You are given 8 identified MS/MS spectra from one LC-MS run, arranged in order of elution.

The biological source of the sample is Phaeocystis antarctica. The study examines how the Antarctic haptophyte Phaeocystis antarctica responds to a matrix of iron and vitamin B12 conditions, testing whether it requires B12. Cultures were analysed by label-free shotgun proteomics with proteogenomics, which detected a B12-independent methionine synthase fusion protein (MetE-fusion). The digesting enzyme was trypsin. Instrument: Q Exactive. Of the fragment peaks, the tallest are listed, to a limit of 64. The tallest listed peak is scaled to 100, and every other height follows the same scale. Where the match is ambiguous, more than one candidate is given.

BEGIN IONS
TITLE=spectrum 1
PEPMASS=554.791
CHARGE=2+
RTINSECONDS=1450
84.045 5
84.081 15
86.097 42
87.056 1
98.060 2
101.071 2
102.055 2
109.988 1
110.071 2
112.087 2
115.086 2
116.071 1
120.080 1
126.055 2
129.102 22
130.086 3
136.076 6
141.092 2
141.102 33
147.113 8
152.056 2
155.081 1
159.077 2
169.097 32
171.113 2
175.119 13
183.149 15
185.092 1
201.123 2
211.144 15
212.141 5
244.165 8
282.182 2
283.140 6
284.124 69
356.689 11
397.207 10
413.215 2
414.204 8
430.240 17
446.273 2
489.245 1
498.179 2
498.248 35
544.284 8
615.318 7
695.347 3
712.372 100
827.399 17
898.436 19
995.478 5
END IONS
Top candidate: IPADPANPASR
Estimated confidence: high, 99%
Close rivals: n/a
Calculated monoisotopic mass: 1107.5673 Da; Bond coverage: 8 of 10; Residues the ladder does not order: P8-S10
Assigned peaks: 712.372 [y7+] | 284.124 [internal PAD] | 86.097 [L/I immonium] | 498.248 [y10++] | 141.102 [internal PA-CO] | 169.097 [internal PA] | 898.436 [y9+] | 827.399 [y8+] | 430.240 [y4+] | 183.149 [a2+] | 211.144 [b2+] | 175.119 [y1+] | 356.689 [y7++] | 397.207 [b4+] | 544.284 [y5+] | 414.204 [y8++] | 615.318 [y6+] | 283.140 [internal PAN] | 695.347 [y7-NH3+] | 413.215 [y4-NH3+] | 112.087 [R-NH3 immonium] | 159.077 [internal AS] | 282.182 [b3+] | 489.245 [y10-H2O++] | 87.056 [N immonium]

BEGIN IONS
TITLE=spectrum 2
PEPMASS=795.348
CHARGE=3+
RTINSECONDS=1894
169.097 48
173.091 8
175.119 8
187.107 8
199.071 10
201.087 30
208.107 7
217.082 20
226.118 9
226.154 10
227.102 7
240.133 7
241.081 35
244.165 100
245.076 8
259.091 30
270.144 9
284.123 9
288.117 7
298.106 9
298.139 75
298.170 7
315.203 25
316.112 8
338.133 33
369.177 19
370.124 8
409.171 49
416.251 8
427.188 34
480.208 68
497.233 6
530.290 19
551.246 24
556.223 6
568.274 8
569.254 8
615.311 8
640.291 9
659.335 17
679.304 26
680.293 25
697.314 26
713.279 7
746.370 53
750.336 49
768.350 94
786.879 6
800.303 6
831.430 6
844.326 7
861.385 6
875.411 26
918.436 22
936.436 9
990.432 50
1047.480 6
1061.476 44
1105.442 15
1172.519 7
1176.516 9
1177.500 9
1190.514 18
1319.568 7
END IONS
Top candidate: QPEAAAEAPAEEEADESENTAPK
Estimated confidence: high, 99%
Close rivals: n/a
Calculated monoisotopic mass: 2383.0299 Da; Bond coverage: 17 of 22; Residues the ladder does not order: Q1-P2, E3-A5, P9-A10, P22-K23
Assigned peaks: 244.165 [y2+] | 768.350 [b8+] | 298.139 [internal PEA] | 480.208 [b5-NH3+] | 746.370 [y7+] | 990.432 [y9+] | 409.171 [b4-NH3+] | 750.336 [b8-H2O+] | 169.097 [internal AP] | 1061.476 [y10+] | 241.081 [internal EE-H2O] | 338.133 [b3-NH3+] | 201.087 [internal EA] | 259.091 [internal EE] | 679.304 [b7-H2O+] | 697.314 [b7+] | 875.411 [y8+] | 680.293 [b7-NH3+] | 315.203 [y3+] | 551.246 [b6-NH3+] | 918.436 [b10-H2O+] | 217.082 [internal ES] | 369.177 [internal PEAA] | 530.290 [y5+] | 1190.514 [y11+] | 659.335 [y6+] | 226.154 [y2-H2O+] | 199.071 [internal ES-H2O] | 1176.516 [b12-H2O+] | 298.106 [internal EAD-H2O] | 226.118 [b2+] | 270.144 [internal TAP] | 1177.500 [b12-NH3+] | 936.436 [b10+] | 416.251 [y4+] | 316.112 [internal EAD] | 568.274 [b6+] | 569.254 [internal PEAAAE] | 173.091 [internal TA] | 245.076 [internal DE] | 227.102 [internal PE] | 1172.519 [y11-H2O+] | 1319.568 [y12+] | 240.133 [internal APA] | 208.107 [b2-H2O+] | 556.223 [internal PAEEE] | 497.233 [b5+] | 1047.480 [b11-H2O+]

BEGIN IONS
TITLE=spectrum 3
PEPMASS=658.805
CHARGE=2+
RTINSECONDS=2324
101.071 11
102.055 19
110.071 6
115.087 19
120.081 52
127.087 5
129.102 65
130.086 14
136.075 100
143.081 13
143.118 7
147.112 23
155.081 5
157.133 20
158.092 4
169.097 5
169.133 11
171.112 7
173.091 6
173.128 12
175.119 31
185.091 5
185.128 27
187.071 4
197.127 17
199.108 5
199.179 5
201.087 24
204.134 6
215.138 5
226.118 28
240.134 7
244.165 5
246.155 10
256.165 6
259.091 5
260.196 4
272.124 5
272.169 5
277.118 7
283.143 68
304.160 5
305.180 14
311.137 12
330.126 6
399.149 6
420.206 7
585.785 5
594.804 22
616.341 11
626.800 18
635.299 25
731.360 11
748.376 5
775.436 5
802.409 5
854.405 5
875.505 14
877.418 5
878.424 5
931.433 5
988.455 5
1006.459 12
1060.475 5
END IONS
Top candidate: YFEEISQDTGK
Estimated confidence: high, 99%
Close rivals: n/a
Calculated monoisotopic mass: 1315.5932 Da; Bond coverage: 8 of 10; Residues the ladder does not order: Y1-F2, S6-Q7
Assigned peaks: 136.075 [Y immonium] | 283.143 [a2+] | 129.102 [y1-H2O+] | 120.081 [F immonium] | 635.299 [y6+] | 147.112 [y1+] | 102.055 [E immonium] | 130.086 [y1-NH3+] | 305.180 [y3+] | 311.137 [b2+] | 1006.459 [y9+] | 101.071 [Q immonium] | 731.360 [y7-NH3+] | 277.118 [internal FE] | 420.206 [y4+] | 204.134 [y2+] | 988.455 [y9-H2O+] | 748.376 [y7+] | 878.424 [y8+ 13C] | 877.418 [y8+] | 259.091 [internal EE]

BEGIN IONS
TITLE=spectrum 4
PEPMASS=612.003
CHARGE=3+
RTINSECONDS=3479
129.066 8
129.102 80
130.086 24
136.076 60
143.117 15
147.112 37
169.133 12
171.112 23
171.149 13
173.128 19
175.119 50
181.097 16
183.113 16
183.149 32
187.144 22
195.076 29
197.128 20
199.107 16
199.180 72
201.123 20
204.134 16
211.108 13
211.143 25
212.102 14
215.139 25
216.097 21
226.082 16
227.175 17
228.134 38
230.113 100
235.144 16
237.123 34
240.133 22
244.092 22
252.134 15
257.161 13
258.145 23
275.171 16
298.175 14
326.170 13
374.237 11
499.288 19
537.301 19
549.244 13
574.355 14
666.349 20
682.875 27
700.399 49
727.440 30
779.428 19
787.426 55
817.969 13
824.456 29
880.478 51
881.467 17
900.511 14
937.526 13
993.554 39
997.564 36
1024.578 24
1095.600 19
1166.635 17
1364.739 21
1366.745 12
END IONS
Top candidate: IINEPTAASLSYGLEKK
Estimated confidence: high, 99%
Close rivals: n/a
Calculated monoisotopic mass: 1832.9884 Da; Bond coverage: 9 of 16; Residues the ladder does not order: N3-E4, P5-T6, S11-Y12, G13-K16
Assigned peaks: 230.113 [internal AAS] | 129.102 [y1-H2O+] | 199.180 [a2+] | 136.076 [Y immonium] | 147.112 [y1+] | 824.456 [y7+] | 682.875 [y13++] | 130.086 [y1-NH3+] | 1024.578 [y9+] | 1364.739 [y13+] | 1095.600 [y10+] | 227.175 [b2+] | 1166.635 [y11+] | 212.102 [internal AAS-H2O] | 574.355 [y5+] | 937.526 [y8+]
Another precursor seems to contribute: LNPLSPEVISR [z=2] - 175.119 [y1+] | 228.134 [b2+] | 700.399 [y6+] | 787.426 [y7+] | 900.511 [y8+] | 997.564 [y9+]

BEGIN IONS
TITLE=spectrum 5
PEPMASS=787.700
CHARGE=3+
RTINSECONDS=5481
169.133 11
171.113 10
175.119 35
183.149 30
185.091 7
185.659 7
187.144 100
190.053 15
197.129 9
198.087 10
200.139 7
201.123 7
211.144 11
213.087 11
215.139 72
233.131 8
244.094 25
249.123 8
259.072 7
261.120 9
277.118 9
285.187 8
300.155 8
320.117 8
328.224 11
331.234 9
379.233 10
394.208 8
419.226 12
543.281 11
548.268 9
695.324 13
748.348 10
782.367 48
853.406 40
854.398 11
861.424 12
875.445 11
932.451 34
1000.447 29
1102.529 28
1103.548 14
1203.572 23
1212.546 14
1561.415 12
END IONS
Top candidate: TIIWNGPM[Oxidation]GVFEM[Oxidation]ASFENGTK
Estimated confidence: fairly high, 90%
Close rivals: n/a
Calculated monoisotopic mass: 2360.0817 Da; Bond coverage: 7 of 20; Residues the ladder does not order: T1-I2, W4-E12, S15-F16, N18-K21
Assigned peaks: 187.144 [a2+] | 215.139 [b2+] | 782.367 [y7+] | 853.406 [y8+] | 1000.447 [y9+] | 244.094 [internal EN] | 1212.546 [y11-CH4SO+] | 419.226 [y4+] | 328.224 [b3+] | 548.268 [y5+] | 277.118 [internal FE] | 197.129 [b2-H2O+] | 249.123 [internal FE-CO]

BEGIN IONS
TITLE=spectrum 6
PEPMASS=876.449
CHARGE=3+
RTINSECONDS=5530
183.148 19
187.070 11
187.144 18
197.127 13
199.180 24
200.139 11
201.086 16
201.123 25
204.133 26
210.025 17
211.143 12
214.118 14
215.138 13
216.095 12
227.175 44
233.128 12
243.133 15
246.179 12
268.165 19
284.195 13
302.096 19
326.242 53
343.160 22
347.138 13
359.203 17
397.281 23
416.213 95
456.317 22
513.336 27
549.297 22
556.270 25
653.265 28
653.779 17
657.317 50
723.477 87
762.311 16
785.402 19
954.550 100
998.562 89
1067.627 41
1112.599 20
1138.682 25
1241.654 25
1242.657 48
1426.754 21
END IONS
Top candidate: AAAEGGVTPM[Oxidation]EQM[Oxidation]LAALGSSPLGPLVK
Estimated confidence: fairly high, 90%
Close rivals: n/a
Calculated monoisotopic mass: 2626.3346 Da; Bond coverage: 11 of 26; Residues the ladder does not order: G5-V7, P9-A15, G18-S20, P21-L22, P24-L25, V26-K27
Assigned peaks: 954.550 [y10+] | 723.477 [y7+] | 657.317 [b8+] | 1067.627 [y11+] | 513.336 [y5+] | 556.270 [b7+] | 1138.682 [y12+] | 343.160 [b4+] | 456.317 [y4+] | 268.165 [internal PLG] | 762.311 [internal PM[Oxidation]EQM[Oxidation]L] | 214.118 [b3+] | 246.179 [y2+]

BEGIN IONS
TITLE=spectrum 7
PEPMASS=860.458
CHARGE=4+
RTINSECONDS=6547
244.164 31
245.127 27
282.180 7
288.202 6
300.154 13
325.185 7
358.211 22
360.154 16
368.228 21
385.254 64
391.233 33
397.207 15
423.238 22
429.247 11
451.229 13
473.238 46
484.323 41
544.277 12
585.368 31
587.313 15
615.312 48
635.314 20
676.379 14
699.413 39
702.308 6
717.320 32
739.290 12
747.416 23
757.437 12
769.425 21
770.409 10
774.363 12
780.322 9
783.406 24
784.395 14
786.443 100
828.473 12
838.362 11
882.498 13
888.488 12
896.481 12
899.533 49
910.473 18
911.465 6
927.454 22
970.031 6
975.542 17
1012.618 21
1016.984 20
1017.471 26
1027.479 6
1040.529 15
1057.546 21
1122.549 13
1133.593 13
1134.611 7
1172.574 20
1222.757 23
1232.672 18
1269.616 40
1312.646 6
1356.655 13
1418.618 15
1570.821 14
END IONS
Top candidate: AIPFLDAAPALDGTM[Oxidation]PGDKGFDPLLLSNTVPLR
Estimated confidence: fairly high, 90%
Close rivals: n/a
Calculated monoisotopic mass: 3437.7905 Da; Bond coverage: 13 of 32; Residues the ladder does not order: A1-P3, L5-P9, A10-M15, P16-D22, P23-L24, L32-R33
Assigned peaks: 786.443 [y7+] | 385.254 [y3+] | 899.533 [y8+] | 615.312 [internal PFLDAA] | 473.238 [internal PFLD] | 484.323 [y4+] | 699.413 [y6+] | 585.368 [y5+] | 1222.757 [y11+] | 358.211 [internal IPF] | 368.228 [y3-NH3+] | 1012.618 [y9+] | 360.154 [internal FDP] | 397.207 [internal PALD] | 300.154 [internal LDA] | 882.498 [y8-NH3+] | 544.277 [internal PFLDA] | 896.481 [b9+] | 429.247 [b4+] | 282.180 [b3+] | 288.202 [y2+] | 970.031 [y18++]

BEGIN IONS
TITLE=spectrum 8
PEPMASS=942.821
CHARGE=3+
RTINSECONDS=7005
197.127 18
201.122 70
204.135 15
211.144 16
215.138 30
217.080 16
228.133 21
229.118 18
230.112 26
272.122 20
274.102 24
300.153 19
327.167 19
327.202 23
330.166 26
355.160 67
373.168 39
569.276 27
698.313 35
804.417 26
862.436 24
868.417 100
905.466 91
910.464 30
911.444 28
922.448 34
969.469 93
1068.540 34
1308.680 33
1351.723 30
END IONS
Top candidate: VGDTVEIVGLKDTQTTTVTGIEM[Oxidation]FQK
Estimated confidence: fairly high, 90%
Close rivals: n/a
Calculated monoisotopic mass: 2825.4368 Da; Bond coverage: 8 of 25; Residues the ladder does not order: V1-D3, V5-L10, K11-T17, G20-I21, M23-K26
Assigned peaks: 868.417 [y7+] | 969.469 [y8+] | 905.466 [y8-CH4SO+] | 201.122 [internal TV] | 355.160 [b4-H2O+] | 373.168 [b4+] | 698.313 [y5+] | 922.448 [y16++] | 1068.540 [y9+] | 569.276 [y4+] | 330.166 [internal TVE] | 804.417 [y7-CH4SO+] | 230.112 [internal TQ] | 274.102 [internal GDT] | 272.122 [b3+] | 300.153 [internal GIE] | 229.118 [internal VE] | 217.080 [internal DT]